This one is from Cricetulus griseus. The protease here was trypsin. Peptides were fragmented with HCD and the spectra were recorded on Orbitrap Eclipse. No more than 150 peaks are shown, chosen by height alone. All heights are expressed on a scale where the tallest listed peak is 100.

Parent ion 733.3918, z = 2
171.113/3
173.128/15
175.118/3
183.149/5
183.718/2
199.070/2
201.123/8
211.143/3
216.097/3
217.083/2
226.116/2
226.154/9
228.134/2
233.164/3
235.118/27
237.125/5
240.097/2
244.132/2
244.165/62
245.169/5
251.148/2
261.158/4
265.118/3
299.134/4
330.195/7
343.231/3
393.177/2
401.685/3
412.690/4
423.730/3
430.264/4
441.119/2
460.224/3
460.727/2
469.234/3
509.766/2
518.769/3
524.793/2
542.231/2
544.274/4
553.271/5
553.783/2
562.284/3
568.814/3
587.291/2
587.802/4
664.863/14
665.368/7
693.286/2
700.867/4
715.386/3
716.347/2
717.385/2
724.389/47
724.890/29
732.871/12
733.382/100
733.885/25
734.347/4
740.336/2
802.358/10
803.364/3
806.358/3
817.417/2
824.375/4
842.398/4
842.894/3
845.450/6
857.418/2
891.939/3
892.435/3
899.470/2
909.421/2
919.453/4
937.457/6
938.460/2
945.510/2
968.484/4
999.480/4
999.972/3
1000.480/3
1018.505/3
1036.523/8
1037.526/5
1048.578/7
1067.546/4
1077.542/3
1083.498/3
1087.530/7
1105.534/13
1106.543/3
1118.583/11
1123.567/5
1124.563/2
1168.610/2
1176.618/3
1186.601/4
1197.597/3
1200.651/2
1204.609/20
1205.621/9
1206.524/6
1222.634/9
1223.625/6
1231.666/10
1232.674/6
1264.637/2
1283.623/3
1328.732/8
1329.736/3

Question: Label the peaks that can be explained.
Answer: 244.165: y2 +PK, 343.231: y3 +V, 430.264: y4 +S, 1118.583: y10, 1231.666: y11 +L, 1328.732: y12 +P, 664.863: y12++, 235.118: b2 +HP, 824.375: b7, 412.690: b7++, 937.457: b8 +L, 469.234: b8++, 1036.523: b9 +V, 518.769: b9++, 1123.567: b10 +S, 562.284: b10++, 1222.634: b11 +V, 226.154: y2-H2O, 330.195: b3-H2O, 806.358: b7-H2O, 919.453: b8-H2O, 460.224: b8-H2O++, 1018.505: b9-H2O, 509.766: b9-H2O++, 1105.534: b10-H2O, 553.271: b10-H2O++, 1204.609: b11-H2O, 724.389: precursor-H2O++, 173.128: internal LS-CO, 183.149: internal PL-CO, 201.123: internal LS, 211.143: internal PL, 245.169: y2 isotope, 460.727: b8-H2O++ isotope, 665.368: y12++ isotope, 724.890: precursor-H2O++ isotope, 938.460: b8 isotope, 1037.526: b9 isotope, 1106.543: b10-H2O isotope, 1124.563: b10 isotope, 1205.621: b11-H2O isotope, 1232.674: y11 isotope, 1329.736: y12 isotope

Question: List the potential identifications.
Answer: HPLSTQC[Carbamidomethyl]LVSVPK (0.99)